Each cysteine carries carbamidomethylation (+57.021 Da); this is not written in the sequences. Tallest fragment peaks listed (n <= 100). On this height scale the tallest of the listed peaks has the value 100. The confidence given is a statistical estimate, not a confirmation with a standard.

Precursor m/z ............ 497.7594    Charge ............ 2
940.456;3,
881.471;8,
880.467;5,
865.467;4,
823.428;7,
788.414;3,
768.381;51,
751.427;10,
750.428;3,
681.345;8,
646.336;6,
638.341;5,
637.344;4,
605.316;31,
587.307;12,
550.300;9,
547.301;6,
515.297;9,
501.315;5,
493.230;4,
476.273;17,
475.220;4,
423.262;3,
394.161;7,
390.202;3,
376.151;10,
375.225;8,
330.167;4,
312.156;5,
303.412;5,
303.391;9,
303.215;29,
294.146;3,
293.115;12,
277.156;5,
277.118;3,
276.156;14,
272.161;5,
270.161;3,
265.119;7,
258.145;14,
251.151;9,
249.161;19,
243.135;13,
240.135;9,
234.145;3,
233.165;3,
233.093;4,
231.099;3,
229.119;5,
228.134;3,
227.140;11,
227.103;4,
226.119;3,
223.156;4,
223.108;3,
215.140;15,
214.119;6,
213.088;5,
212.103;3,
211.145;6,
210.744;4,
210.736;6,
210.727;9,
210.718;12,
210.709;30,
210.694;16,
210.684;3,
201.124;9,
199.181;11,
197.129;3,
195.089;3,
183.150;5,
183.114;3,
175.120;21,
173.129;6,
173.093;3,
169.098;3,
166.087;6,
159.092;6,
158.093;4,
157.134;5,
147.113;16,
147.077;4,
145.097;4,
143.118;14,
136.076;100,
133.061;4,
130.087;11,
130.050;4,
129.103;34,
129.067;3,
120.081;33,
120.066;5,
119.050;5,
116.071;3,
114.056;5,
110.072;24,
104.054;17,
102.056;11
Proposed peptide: [+42.0106]-ALYETVEK (confident)
Modified residues: acetylation on the N-terminus
Formula: C45H71N9O16
Calculated mass: 993.5019 Da
Error: +2.4 ppm
Share of listed intensity explained: 39%
Observed mass: 993.504 Da
Peaks accounted for: 102.056: immonium E; 114.056: b1; 129.103: y1-H2O; 130.087: y1-NH3; 136.076: immonium Y; 147.113: y1; 227.140: b2; 258.145: y2-H2O; 276.156: y2; 312.156: internal ETV-H2O; 330.167: internal ETV; 375.225: y3; 376.151: internal YET-H2O; 390.202: b3; 394.161: internal YET; 476.273: y4; 493.230: internal YETV; 587.307: y5-H2O; 605.316: y5; 768.381: y6; 881.471: y7
Looks chimeric with: HLALDMYMPDKR (3+, m/z 497.25): 175.120: y1; 251.151: b2; 303.215: y2; 515.297: y4; 550.300: b5; 646.336: y5; 681.345: b6

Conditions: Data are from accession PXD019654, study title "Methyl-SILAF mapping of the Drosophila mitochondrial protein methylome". The sample analysed here came from Drosophila melanogaster. Enzyme: trypsin. Fragmentation was carried out by HCD.